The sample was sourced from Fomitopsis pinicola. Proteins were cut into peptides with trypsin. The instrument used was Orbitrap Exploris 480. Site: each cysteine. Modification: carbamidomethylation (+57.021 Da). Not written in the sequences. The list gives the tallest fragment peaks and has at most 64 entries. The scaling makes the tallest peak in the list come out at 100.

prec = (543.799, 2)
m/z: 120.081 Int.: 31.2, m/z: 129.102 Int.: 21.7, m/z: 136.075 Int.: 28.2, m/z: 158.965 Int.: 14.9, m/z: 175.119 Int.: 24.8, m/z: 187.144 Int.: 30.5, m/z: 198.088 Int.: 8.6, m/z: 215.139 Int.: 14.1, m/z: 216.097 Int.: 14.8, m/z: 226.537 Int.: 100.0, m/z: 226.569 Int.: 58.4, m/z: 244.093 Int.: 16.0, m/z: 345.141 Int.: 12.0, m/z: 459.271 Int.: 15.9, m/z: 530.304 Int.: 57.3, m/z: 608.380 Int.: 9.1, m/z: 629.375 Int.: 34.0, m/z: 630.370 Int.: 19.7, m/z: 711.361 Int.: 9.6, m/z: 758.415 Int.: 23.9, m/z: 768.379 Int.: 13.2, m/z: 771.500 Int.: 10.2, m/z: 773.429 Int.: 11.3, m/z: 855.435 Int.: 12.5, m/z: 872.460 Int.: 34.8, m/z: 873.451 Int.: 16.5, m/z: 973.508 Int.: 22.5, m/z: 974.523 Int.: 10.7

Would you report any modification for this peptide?
None to report.

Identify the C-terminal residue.
Arginine, written R.

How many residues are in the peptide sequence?
It has 10 residues.

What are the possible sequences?
ITNEVAGINR
Assignment confidence: 0.99

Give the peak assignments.
175.119 -> y1, 187.144 -> a2, 215.139 -> b2, 345.141 -> internal TNE, 459.271 -> y4, 530.304 -> y5, 629.375 -> y6, 758.415 -> y7, 855.435 -> y8-NH3, 872.460 -> y8, 973.508 -> y9

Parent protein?
GMP synthase [glutamine-hydrolyzing] (DAEQUDRAFT_812835, A0A165NVZ4, Daedalea quercina), residues 514 to 523; the same sequence is also encoded elsewhere (other genes: 1).

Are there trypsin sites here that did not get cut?
Missed cleavages: none.